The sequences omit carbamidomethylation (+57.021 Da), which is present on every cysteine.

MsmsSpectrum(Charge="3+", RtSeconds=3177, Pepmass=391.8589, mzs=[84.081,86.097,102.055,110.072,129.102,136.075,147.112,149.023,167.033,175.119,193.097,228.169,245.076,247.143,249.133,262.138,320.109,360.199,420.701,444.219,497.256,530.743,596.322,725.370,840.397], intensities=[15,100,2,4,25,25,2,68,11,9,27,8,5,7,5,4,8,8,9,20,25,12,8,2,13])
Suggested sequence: LGYDEVHNAR (firm, 99%)
PTMs: none
Chemical formula: C50H76N16O17
Calculated monoisotopic mass: 1172.5574 Da
Precursor error: -2.2 ppm
Source protein: Outer membrane porin F (oprF, Q88L46)
Organism: Pseudomonas putida
Neutral mass: 1172.555 Da
Peak assignments:
* 86.097 = imm. L/I
* 102.055 = imm. E
* 110.072 = imm. H
* 136.075 = imm. Y
* 175.119 = y1
* 245.076 = int DE
* 249.133 = y4(2+)
* 360.199 = y3
* 420.701 = y7(2+)
* 497.256 = y4
* 530.743 = y9(2+)
* 596.322 = y5
* 725.370 = y6
* 840.397 = y7

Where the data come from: The sample was taken from Pseudomonas putida KT2440. Proteins were proteolysed with trypsin. The spectra were recorded on LTQ Orbitrap XL.